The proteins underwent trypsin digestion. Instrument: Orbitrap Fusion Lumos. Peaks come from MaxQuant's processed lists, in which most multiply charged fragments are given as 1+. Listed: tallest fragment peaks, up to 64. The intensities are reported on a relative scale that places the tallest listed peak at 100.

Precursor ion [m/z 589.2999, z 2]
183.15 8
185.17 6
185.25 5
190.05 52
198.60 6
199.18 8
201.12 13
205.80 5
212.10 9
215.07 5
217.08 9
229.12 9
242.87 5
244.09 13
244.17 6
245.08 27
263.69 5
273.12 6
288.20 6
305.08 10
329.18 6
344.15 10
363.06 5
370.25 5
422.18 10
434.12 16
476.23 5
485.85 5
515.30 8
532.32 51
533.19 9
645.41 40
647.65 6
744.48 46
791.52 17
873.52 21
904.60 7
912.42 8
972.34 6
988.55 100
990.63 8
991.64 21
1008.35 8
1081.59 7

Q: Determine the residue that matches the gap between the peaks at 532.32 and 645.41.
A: A residue mass of 113.08, that of leucine or isoleucine (L/I), matches the observed gap of 113.09.

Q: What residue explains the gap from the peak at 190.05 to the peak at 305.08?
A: Difference 115.03, in line with aspartate (D) (residue mass 115.03).

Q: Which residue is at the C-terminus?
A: Arginine, R.

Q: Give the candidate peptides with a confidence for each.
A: [Acetyl]-M[Oxidation]DEVLPLFR
P(correct): 99%

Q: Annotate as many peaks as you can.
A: 190.05 b1; 201.12 EV-CO internal; 217.08 DE-CO internal; 229.12 EV internal; 245.08 DE internal; 305.08 b2; 344.15 DEV internal; 434.12 b3; 515.30 y4-NH3; 532.32 y4; 533.19 b4; 645.41 y5; 744.48 y6; 873.52 y7; 988.55 y8